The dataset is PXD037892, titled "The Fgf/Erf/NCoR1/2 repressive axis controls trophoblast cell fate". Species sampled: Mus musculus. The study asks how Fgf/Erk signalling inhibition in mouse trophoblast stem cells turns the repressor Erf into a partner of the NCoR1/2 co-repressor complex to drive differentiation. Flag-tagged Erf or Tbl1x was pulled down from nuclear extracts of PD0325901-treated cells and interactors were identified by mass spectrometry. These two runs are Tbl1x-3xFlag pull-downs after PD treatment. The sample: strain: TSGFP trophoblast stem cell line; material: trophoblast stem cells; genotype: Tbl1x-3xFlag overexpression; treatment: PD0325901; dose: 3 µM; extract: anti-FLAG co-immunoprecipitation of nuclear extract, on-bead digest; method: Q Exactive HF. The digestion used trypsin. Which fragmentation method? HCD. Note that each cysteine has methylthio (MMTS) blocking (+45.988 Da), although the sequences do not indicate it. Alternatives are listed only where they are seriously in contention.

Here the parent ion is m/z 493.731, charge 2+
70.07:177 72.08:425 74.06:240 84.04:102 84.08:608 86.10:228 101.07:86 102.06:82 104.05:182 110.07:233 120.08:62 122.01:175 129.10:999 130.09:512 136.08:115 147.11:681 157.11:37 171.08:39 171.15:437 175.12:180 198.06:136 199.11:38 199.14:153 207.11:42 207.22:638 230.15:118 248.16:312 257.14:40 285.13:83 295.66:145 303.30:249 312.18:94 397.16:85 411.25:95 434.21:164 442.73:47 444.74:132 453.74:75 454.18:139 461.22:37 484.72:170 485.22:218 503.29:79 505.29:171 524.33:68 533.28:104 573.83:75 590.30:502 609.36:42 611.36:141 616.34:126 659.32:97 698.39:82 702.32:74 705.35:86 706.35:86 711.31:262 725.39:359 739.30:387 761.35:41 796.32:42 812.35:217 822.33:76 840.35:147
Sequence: RYNVGCTK (confidence 99%)
Modifications: only the fixed ones | Formula: C40H67N13O12S2 | Backbone bonds with an ion: 5 of 7 | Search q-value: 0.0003 | Protein match: Polyhomeotic-like protein 2 (Phc2, Q9QWH1) | Position in protein: 660-667 | Observed mass: 985.447 Da
Peaks accounted for: [(72.08, "imm V"), (74.06, "imm T"), (84.08, "imm K-NH3"), (129.10, "y1-H2O+"), (130.09, "y1-NH3+"), (136.08, "imm Y"), (147.11, "y1+"), (230.15, "y2-H2O+"), (248.16, "y2+"), (295.66, "b5++"), (397.16, "y3+"), (434.21, "b3+"), (454.18, "y4+"), (484.72, "precursor-H2O++"), (485.22, "precursor-NH3++"), (505.29, "a4+"), (533.28, "b4+"), (590.30, "b5+"), (711.31, "a6+"), (739.30, "b6+"), (812.35, "a7+"), (822.33, "b7-H2O+"), (840.35, "b7+")]